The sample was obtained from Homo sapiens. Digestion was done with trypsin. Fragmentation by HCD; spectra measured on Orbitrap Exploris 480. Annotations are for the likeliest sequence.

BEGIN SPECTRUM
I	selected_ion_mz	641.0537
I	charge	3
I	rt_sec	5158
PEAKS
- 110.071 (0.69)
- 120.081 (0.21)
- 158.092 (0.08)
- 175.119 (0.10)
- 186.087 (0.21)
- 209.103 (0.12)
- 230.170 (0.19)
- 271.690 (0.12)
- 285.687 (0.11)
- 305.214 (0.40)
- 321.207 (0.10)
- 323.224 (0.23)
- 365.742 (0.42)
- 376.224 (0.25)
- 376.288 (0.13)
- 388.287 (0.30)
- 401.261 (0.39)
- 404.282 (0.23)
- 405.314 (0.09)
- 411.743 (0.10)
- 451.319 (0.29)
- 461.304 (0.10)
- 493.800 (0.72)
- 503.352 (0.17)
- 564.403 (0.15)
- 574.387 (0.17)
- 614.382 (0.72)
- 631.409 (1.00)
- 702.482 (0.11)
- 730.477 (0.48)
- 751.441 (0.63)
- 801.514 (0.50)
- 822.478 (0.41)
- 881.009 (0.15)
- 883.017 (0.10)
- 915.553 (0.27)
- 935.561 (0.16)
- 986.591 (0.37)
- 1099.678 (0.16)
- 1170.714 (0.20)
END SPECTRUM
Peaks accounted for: {"H immonium": 110.07, "internal-AN-CO": 158.09, "internal-AN": 186.09, "internal-AH": 209.10, "intact tag": 305.21, "y3^2+": 376.22, "a1": 376.29, "b1": 404.28, "y4^2+": 411.74, "b2": 503.35, "b3": 574.39, "y2": 614.38, "b4": 631.41, "a5": 702.48, "b5": 730.48, "y3": 751.44, "b6": 801.51, "y4": 822.48, "b7": 915.55, "y5": 935.56, "b8": 986.59, "b9": 1099.68, "b10": 1170.71}
Proposed peptides:
1. (tmtpro)-VVAGVANALAHK(tmtpro)Y (99%)
Chemical formula: C76[13C]14H147N19[15N]4O22 | Calculated monoisotopic mass: 1920.1442 Da | Mass error: -2.6 ppm | Explained intensity: 67% | Bond coverage: 11 of 12 | Peptide ends: one end was not made by the enzyme